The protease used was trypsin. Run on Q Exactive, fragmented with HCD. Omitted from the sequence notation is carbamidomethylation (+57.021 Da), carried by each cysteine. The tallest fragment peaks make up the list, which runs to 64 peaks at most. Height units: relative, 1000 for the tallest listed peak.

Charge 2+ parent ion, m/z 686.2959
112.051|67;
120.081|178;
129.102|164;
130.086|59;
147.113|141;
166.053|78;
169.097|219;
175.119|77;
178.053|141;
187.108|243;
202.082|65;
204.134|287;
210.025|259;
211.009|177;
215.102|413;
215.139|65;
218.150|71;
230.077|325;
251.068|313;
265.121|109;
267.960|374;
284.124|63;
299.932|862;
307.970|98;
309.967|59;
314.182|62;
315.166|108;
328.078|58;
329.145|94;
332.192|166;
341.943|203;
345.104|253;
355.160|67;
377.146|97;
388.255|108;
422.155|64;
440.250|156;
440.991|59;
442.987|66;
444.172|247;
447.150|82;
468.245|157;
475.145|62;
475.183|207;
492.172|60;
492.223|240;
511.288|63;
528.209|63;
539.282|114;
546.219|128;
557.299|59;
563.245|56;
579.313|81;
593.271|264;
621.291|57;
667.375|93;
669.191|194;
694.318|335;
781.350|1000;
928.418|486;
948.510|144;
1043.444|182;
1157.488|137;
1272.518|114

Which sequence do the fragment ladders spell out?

Neutral precursor mass: 1370.577 Da, from m/z 686.2959 at charge 2+.

y series, C-terminal residue first, counted from water plus a proton (19.018):
y1 147.113: +128.095 = K
y2 204.134: +57.021 = G
y3 332.192: +128.058 = Q
y4 492.223: +160.031 = C(+57.02)
y5 593.271: +101.048 = T
y6 694.318: +101.047 = T
y7 781.350: +87.032 = S
y8 928.418: +147.068 = F
y9 1043.444: +115.026 = D
y10 1157.488: +114.044 = N
y11 1272.518: +115.030 = D
From the final y ion to the full peptide (MH+): 99.07 = V

b ions read from the N-terminal end; the starting point is a proton (1.007):
b2 215.102: +214.095 = a gap consistent with D + V
b3 329.145: +114.043 = N
b4 444.172: +115.027 = D

The matched peptide is VDNDFSTTCQGK, calculated mass 1370.577 Da.

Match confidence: high
Peak identities: 147.11 (y1), 204.13 (y2), 332.19 (y3), 492.22 (y4), 593.27 (y5), 694.32 (y6), 781.35 (y7), 928.42 (y8), 1043.44 (y9), 1157.49 (y10), 1272.52 (y11), 215.10 (b2), 329.15 (b3), 444.17 (b4), 129.10 (y1-H2O), 130.09 (y1-NH3), 314.18 (y3-H2O), 315.17 (y3-NH3), 187.11 (a2), 202.08 (internal DN-CO), 230.08 (internal DN), 345.10 (internal DND), 377.15 (internal NDF), 492.17 (internal DNDF), 120.08 (imm. F)